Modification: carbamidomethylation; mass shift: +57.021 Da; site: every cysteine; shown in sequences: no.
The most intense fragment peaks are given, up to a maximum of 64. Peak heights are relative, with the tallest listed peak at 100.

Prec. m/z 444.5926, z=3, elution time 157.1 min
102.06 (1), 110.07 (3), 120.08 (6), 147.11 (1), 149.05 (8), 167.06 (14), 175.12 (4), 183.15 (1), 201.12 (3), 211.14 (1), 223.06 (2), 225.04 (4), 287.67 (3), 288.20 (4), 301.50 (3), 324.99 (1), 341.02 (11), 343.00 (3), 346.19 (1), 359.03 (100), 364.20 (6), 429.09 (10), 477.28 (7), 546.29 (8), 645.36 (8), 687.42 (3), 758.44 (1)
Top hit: (+26)-ISHLPLVEELR - more likely than not
Precursor neutral mass: 1330.756 Da
Annotated peaks: 175.12 = y1 +R; 288.20 = y2 +L; 546.29 = y4 +EE; 645.36 = y5 +V; 758.44 = y6 +L; 364.20 = b3 +(+26)-ISH; 477.28 = b4 +L; 287.67 = b5²⁺ +P; 687.42 = b6 +L; 346.19 = b3-H2O; 102.06 = Imm-E; 110.07 = Imm-H

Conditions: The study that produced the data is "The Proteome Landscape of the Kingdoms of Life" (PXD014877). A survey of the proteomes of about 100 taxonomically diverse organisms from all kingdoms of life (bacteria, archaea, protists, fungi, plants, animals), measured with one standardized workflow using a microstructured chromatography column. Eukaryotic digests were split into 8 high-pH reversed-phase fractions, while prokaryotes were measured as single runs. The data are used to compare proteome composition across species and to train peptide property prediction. Enzymatic digestion was performed using trypsin. For these measurements the instrument was Q Exactive and fragmentation was done by HCD.